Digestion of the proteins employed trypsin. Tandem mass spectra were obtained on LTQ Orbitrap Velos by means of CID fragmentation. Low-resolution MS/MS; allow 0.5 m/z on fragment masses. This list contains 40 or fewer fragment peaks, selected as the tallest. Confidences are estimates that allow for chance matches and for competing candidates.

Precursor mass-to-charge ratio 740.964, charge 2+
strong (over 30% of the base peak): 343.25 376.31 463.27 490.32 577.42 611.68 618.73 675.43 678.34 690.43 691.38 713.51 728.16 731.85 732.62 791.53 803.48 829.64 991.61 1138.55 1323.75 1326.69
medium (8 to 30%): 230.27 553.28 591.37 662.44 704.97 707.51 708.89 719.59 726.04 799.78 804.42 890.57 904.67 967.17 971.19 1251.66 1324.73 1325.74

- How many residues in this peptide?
  9 residues in total.

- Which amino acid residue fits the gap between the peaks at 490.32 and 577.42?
  A gap of 87.10 fits serine (S), residue mass 87.03.

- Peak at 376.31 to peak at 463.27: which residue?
  The observed gap, 86.96, agrees with the residue mass of serine (S), 87.03.

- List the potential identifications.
  (tmt)-IFSILSQSK(tmt)
Match confidence: 0.99
Alternatives: nothing close

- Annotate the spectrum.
  - b1, 343.25
- y1, 376.31
- y2, 463.27
- b2, 490.32
- b3, 577.42
- y3, 591.37
- a4, 662.44
- y4, 678.34
- b4, 690.43
- p-18^2, 731.85
- y5, 791.53
- b5, 803.48
- b5 iso1, 804.42
- b6, 890.57
- y6, 904.67
- y7, 991.61
- y8, 1138.55

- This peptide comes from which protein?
  Phospholipid-transporting ATPase ABCA1 (Abca1, P41233), residues 2190 to 2198.

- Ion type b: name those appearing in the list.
  b1, b2, b3, b4, b5 and b6.

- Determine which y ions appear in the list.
  y1, y2, y3, y4, y5, y6, y7 and y8.

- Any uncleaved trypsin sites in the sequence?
  Zero.